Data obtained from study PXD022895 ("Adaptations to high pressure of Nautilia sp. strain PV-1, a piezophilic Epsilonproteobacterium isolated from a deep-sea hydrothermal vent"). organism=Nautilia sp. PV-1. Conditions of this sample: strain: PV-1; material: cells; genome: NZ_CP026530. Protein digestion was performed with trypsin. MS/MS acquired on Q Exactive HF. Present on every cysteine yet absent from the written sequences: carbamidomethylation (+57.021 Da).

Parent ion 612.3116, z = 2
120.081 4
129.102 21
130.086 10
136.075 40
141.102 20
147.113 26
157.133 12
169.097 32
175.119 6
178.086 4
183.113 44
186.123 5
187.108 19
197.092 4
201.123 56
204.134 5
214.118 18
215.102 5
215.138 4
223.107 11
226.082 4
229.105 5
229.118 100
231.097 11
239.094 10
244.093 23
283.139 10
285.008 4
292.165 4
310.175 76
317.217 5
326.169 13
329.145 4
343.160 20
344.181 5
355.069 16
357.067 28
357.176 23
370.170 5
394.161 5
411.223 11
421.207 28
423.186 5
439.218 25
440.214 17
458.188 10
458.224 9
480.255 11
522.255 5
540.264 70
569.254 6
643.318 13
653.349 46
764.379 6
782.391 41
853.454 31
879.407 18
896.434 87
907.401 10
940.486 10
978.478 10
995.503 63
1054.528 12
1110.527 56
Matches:
#1 LDVNELTEYK [99%]
Modifications: none
Molecular formula: C54H86N12O20
Mass error: +0.4 ppm
Share of listed intensity explained: 73%
Backbone bonds with an ion: 9 of 9
Residues whose order the peaks leave open: none
Fragment assignments:
* 147.113 = y1
* 310.175 = y2
* 439.218 = y3
* 540.264 = y4
* 653.349 = y5
* 782.391 = y6
* 896.434 = y7
* 995.503 = y8
* 1110.527 = y9
* 229.118 = b2
* 129.102 = y1-H2O
* 130.086 = y1-NH3
* 292.165 = y2-H2O
* 421.207 = y3-H2O
* 522.255 = y4-H2O
* 764.379 = y6-H2O
* 879.407 = y7-NH3
* 978.478 = y8-NH3
* 201.123 = a2
* 186.123 = int VN-CO
* 187.108 = int DV-CO
* 214.118 = int VN
* 215.102 = int DV
* 215.138 = int LT
* 226.082 = int NE-H2O
* 231.097 = int TE
* 244.093 = int NE
* 326.169 = int ELT-H2O
* 329.145 = int DVN
* 343.160 = int VNE
* 344.181 = int ELT
* 357.176 = int NEL
* 394.161 = int TEY
* 458.188 = int DVNE
* 458.224 = int NELT
* 136.075 = Imm-Y